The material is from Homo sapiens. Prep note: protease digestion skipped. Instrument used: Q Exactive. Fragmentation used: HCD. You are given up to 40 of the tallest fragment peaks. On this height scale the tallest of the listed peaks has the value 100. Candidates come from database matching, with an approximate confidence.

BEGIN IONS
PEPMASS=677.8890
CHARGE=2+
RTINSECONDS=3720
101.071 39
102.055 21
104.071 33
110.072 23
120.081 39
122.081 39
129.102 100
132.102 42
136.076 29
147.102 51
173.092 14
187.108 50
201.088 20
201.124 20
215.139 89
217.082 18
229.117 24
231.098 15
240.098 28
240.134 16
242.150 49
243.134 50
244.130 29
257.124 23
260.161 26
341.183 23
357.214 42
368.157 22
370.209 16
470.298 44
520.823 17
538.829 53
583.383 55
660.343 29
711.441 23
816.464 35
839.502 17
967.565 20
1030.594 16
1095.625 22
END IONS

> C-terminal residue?
L/I, leucine or isoleucine.

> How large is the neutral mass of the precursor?
The calculation (m/z − 1.00728) × 2 returns 1353.763 Da.

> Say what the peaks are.
101.07 is Imm-Q; 132.10 is y1; 242.15 is y2-18; 243.13 is y2-17; 244.13 is b2; 260.16 is y2; 357.21 is b3; 370.21 is y3-18; 470.30 is b4; 583.38 is b5; 711.44 is b6; 839.50 is b7; 967.57 is b8; 1095.63 is b9

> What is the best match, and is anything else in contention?
1) KDILLQQQQQL (99%)

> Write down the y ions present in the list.
y1 and y2.

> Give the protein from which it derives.
Interferon regulatory factor 2-binding protein 2 (IRF2BP2, Q7Z5L9), residues 89 to 99.

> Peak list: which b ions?
b2, b3, b4, b5, b6, b7, b8 and b9.

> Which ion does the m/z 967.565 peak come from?
m/z 967.565 is due to b8, that is, the first 8 residues (KDILLQQQ), charge 1+.